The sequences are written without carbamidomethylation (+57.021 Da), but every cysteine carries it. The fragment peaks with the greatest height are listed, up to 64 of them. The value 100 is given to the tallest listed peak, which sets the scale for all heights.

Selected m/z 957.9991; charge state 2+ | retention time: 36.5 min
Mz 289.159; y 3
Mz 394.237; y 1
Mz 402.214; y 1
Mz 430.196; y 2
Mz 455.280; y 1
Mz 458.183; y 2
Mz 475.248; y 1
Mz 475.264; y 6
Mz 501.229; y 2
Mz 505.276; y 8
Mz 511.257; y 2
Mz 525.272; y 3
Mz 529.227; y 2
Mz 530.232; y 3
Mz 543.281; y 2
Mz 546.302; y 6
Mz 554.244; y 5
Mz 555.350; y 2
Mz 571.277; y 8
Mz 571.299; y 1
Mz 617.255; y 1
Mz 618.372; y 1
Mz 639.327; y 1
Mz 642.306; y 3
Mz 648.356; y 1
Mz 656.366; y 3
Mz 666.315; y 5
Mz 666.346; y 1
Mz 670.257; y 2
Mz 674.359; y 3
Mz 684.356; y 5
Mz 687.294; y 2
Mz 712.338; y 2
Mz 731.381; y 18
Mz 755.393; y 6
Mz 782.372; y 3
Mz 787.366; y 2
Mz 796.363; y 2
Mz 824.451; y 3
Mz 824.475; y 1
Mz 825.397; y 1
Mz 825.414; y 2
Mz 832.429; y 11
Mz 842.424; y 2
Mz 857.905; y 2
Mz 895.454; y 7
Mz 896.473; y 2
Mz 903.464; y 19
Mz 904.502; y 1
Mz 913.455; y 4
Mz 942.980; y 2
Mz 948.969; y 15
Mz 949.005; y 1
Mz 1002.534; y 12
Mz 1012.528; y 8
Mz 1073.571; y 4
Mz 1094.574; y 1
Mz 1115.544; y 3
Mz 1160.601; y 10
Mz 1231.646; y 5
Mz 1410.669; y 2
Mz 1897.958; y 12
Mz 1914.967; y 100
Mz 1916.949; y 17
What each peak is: 903.464 -> y9 | 731.381 -> y7 | 1002.534 -> y10 | 832.429 -> y8 | 1160.601 -> y12 | 571.277 -> b5 | 1012.528 -> b10 | 895.454 -> b9-H2O | 546.302 -> y5 | 755.393 -> b7 | 475.264 -> y4 | 554.244 -> b5-NH3 | 684.356 -> b6 | 1231.646 -> y13 | 913.455 -> b9 | 1073.571 -> y11 | 289.159 -> y2 | 656.366 -> a6 | 674.359 -> y6 | 842.424 -> b8 | 543.281 -> a5 | 825.397 -> b8-NH3 | 666.346 -> b6-H2O
ID: LIDNDLASAVATGQASVNR
Chance of being right: 99%
Mods: none
Theoretical neutral mass: 1913.9807 Da
Intensity explained: 41%
Bond coverage: 12 of 18
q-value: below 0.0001
From protein: Translocation and assembly module TamB C-terminal domain-containing protein (CCNA_01676, A0A0H3C8I6)
Residues: 1069-1087

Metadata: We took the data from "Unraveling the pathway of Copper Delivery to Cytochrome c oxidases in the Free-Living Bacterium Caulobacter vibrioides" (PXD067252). The analysed material came from Caulobacter vibrioides NA1000. Recorded for this sample: strain: NA1000; material: whole cells. Enzyme: trypsin. The instrument in this experiment was timsTOF Pro.